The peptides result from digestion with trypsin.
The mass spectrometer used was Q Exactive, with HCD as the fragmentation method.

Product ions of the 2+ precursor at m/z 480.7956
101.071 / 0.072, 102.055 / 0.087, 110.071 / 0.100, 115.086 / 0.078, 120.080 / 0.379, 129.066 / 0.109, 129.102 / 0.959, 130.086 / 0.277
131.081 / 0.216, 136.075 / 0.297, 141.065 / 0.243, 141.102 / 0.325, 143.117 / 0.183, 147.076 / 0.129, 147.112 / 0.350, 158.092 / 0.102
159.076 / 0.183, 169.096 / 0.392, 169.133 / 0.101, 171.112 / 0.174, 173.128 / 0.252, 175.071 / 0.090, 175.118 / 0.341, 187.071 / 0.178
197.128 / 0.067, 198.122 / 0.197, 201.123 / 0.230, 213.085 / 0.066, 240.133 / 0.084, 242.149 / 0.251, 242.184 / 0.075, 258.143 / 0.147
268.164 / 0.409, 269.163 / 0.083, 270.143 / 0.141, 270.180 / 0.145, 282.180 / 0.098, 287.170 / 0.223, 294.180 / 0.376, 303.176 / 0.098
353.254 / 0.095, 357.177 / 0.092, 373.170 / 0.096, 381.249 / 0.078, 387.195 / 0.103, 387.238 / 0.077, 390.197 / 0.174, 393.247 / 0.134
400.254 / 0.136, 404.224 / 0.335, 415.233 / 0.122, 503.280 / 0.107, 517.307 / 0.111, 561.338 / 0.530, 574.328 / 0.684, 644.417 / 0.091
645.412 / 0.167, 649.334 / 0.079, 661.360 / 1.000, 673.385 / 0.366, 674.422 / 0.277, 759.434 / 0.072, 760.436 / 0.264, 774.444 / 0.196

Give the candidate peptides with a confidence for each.
(cam)-TKIPAVFK, probable, 85%; or other, unlikely, 15%

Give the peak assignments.
y1: 147.112
y2: 294.180
y3: 393.247
y5: 561.338
y6: 674.422
b1: 159.076
b2: 287.170
b3: 400.254
y1-H2O: 129.102
y1-NH3: 130.086
b2-H2O: 269.163
b2-NH3: 270.143
a1: 131.081
int PAV: 268.164
int IPA: 282.180
int IPAV: 381.249
int PAVF: 415.233
immonium F: 120.080

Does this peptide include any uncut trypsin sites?
Missed after K2; count 1.

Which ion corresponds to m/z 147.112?
m/z 147.112 represents y1, namely the last residue (K), charge 1+.